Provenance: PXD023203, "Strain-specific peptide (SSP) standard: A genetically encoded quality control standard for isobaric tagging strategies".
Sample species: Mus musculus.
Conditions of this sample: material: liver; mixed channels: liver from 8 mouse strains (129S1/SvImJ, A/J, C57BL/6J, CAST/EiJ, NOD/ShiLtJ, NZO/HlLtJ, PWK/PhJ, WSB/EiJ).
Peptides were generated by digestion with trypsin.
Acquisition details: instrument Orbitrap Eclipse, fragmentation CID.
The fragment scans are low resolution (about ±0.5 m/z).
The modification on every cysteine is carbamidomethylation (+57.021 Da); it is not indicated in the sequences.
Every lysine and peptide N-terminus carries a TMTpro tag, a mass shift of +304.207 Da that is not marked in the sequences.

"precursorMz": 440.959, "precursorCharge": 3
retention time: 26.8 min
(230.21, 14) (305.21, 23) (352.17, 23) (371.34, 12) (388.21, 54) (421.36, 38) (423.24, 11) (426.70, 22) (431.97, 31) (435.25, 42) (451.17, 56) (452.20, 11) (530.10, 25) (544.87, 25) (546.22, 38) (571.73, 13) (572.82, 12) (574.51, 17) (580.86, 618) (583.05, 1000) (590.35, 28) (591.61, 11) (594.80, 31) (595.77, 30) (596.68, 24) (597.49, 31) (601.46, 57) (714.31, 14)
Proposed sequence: GPAALRK, probability 98%
Modifications: only the fixed ones
Chemical formula: C47[13C]14H107N13[15N]4O14
Calculated monoisotopic mass: 1319.8534 Da
Explained intensity: 7%
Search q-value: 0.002
Neutral mass: 1319.855 Da
Interpreted peaks: 451.17 y(1) | 431.97 y(5)^2+ | 590.35 y(2)-NH3 | 530.10 b(3) | 714.31 b(5) | 452.20 y(1) iso1